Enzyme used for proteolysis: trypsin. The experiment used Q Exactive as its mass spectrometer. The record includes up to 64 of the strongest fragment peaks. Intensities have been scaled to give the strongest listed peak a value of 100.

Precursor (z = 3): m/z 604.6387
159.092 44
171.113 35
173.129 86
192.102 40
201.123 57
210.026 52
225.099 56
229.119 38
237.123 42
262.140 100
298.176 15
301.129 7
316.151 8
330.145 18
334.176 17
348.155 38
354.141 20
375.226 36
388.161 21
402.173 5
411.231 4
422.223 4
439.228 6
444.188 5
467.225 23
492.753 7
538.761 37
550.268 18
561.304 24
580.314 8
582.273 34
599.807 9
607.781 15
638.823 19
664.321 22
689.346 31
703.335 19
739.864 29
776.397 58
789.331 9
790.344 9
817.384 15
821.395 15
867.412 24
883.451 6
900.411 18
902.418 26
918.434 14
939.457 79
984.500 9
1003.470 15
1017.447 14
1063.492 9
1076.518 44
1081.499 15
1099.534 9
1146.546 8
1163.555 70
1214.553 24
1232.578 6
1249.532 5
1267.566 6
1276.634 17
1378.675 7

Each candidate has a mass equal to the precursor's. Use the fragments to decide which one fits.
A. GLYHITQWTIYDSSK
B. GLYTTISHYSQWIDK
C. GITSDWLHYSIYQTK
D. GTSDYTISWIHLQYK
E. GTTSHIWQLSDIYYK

B, namely GLYTTISHYSQWIDK. The b and y ions that match come to 4 for A, 16 for B, 2 for C, 0 for D and 1 for E.

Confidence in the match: almost certain
Assigned peaks: imm W at 159.092, b2 at 171.113, internal-IS-28 at 173.129, internal-IS at 201.123, internal-SH at 225.099, internal-ID at 229.119, y2 at 262.140, internal-HY at 301.129, b3 at 334.176, y3 at 375.226, internal-SHY at 388.161, internal-TISH at 439.228, y8^2 at 538.761, y4 at 561.304, y9^2 at 582.273, y10^2 at 638.823, y11^2 at 689.346, y12^2 at 739.864, y6 at 776.397, y13^2 at 821.395, y7 at 939.457, y8 at 1076.518, y9 at 1163.555, y10 at 1276.634